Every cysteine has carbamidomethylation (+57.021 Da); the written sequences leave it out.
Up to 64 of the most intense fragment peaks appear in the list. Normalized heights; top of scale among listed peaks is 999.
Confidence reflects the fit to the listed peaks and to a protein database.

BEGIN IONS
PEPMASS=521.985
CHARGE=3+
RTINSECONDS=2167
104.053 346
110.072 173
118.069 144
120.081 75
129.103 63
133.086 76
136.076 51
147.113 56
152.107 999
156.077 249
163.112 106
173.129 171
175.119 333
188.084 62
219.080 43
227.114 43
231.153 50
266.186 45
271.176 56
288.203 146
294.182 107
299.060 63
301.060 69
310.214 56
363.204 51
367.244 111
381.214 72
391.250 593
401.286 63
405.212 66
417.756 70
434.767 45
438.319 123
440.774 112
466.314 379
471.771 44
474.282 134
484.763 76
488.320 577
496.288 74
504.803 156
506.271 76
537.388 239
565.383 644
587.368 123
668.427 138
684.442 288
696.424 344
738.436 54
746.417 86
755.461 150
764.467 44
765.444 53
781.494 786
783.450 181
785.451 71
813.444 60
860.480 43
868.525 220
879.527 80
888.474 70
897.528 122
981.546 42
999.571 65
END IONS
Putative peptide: RPLVVMSPK(cr)SLLR (very high)
Mods: crotonylation on K9 | Chemical formula: C71H126N20O17S | Calculated mass: 1562.9331 Da | Share of listed intensity explained: 61% | Bond coverage: 10 of 12 | Protein: 2-oxoglutarate dehydrogenase E1 component (sucA, P0AFG5) | Organism: Escherichia coli | Observed mass: 1562.933 Da | Order not shown by the fragments: R1-L3
Peak identities: 175.119: y1; 288.203: y2; 401.286: y3; 488.320: y4; 684.442: y5; 781.494: y6; 391.250: y6^2+; 868.525: y7; 434.767: y7^2+; 999.571: y8; 367.244: b3; 466.314: b4; 565.383: b5; 696.424: b6; 783.450: b7; 271.176: y2-17; 764.467: y6-17; 765.444: b7-18; 438.319: a4; 537.388: a5; 668.427: a6; 755.461: a7; 219.080: internal MS; 266.186: internal PK(cr)-28; 294.182: internal PK(cr); 310.214: internal PLV; 363.204: internal SPK(cr)-18; 381.214: internal SPK(cr); 104.053: imm. M

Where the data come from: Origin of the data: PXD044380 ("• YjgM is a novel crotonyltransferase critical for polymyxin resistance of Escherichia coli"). The biological source of the sample is Escherichia coli. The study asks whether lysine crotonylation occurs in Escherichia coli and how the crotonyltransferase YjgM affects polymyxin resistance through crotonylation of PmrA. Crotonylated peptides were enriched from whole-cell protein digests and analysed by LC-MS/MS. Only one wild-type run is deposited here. Sample conditions: material: whole-cell protein; genotype: wild type; extract: crotonyl-lysine peptide enrichment. Digestion enzyme: trypsin. Data were collected with HCD fragmentation on Q Exactive.